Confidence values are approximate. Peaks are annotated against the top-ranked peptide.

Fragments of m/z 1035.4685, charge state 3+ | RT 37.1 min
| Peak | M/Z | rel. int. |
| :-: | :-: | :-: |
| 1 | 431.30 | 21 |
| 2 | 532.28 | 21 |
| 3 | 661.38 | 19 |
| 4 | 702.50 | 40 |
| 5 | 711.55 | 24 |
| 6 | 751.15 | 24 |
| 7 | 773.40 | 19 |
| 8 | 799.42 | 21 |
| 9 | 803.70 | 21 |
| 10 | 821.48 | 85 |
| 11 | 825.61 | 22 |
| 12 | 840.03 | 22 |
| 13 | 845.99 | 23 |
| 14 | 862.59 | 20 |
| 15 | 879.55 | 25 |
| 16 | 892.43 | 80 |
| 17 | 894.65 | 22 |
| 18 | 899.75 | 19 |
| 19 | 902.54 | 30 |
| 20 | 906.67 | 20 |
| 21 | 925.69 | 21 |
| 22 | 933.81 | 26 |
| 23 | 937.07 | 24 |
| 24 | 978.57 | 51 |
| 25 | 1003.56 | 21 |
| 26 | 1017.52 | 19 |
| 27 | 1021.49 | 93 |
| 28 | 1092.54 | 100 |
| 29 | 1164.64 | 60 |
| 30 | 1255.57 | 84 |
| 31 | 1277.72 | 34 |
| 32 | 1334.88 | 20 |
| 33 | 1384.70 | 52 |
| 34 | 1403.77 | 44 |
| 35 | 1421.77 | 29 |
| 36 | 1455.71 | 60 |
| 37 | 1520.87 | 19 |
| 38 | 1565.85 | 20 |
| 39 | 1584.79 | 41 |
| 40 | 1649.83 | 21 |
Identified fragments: 431.30 (y5); 532.28 (y6); 661.38 (y7); 702.50 (b16-H2O++); 711.55 (b16++); 821.48 (y8); 825.61 (b18++); 879.55 (b10); 892.43 (y9); 925.69 (b20++); 978.57 (b11); 1003.56 (y10-H2O); 1017.52 (b12-H2O); 1021.49 (y10); 1092.54 (y11); 1164.64 (b13); 1255.57 (y12); 1277.72 (b14); 1334.88 (b15); 1384.70 (y13); 1403.77 (b16-H2O); 1421.77 (b16); 1455.71 (y14); 1520.87 (b17); 1584.79 (y15); 1649.83 (b18)
Ranking: {"N[Deamidated]GGIDGVHGAVGELGSVEAEYAEAC[Carbamidomethyl]ETAAGGR": "very likely, 85%"}
Mods: deamidation on N1 and carbamidomethylation on C25; Monoisotopic mass: 3103.3789 Da; Precursor mass error: +1.5 ppm; Intensity explained: 78%; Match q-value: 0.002; Neutral mass: 3103.384 Da; Order taken from the database: N1-A10, G12-E13, A28-R32

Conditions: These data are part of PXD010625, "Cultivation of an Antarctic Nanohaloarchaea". Experimental condition: run type: fraction series; organism: Candidatus Nanohaloarchaeum antarcticus with Halorubrum lacusprofundi (enrichment co-culture); material: cells (whole cell protein extract); extract: SDS-PAGE gel slice, in-gel trypsin digest; fraction: gel slice 175-315 kDa. The digestion used trypsin. MS used: Orbitrap Fusion Lumos. Fragment m/z values are accurate only to about 0.5.